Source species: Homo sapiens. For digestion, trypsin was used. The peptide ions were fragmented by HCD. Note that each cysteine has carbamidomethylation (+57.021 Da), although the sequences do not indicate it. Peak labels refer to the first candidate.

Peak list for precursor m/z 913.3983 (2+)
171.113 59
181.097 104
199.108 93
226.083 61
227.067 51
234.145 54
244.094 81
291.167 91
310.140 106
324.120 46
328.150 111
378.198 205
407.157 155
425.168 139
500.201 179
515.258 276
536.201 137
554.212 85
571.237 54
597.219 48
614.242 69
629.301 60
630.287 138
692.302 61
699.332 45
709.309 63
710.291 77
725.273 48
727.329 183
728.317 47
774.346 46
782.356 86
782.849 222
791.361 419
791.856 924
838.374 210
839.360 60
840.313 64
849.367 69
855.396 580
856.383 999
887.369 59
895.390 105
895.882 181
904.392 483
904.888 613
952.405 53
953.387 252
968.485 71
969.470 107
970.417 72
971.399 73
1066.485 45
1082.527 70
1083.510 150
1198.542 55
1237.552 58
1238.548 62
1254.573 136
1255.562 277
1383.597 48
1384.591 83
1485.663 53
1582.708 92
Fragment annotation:
int(PT-CO) 171.113
int(PT-H2O) 181.097
int(PT) 199.108
b2-H2O 226.083
b2-NH3 227.067
y2 234.145
b2 244.094
y3 291.167
int(PTE-H2O) 310.140
b3-NH3 324.120
int(PTE) 328.150
y4 378.198
b4-NH3 425.168
int(PTEGD) 500.201
y5 515.258
b5-NH3 554.212
b5 571.237
int(PTEGDN) 614.242
y6 630.287
b7-H2O 725.273
y15-H2O++ 782.849
y15++ 791.856
y8-H2O 838.374
y8-NH3 839.360
b8-NH3 840.313
y16++ 849.367
y8 856.383
p-H2O++ 904.392
p-NH3++ 904.888
b9-H2O 952.405
b9-NH3 953.387
y9 969.470
b9 970.417
y10-NH3 1066.485
y10 1083.510
y11 1198.542
y12-H2O 1237.552
y12-NH3 1238.548
y12 1255.562
y13 1384.591
y14 1485.663
y15 1582.708
Rank 1: QDPTEGDNLPEN[+0.9840]HSGSK
How sure: secure
Modified residues: deamidation on N12
Elemental formula: C73H112N22O33
Theoretical neutral mass: 1824.7762 Da
Precursor mass error: +3.2 ppm
Cleavages seen: 14 of 16
From protein: Alsin (ALS2, Q96Q42)
Order not shown by the fragments: P10-E11, S16-K17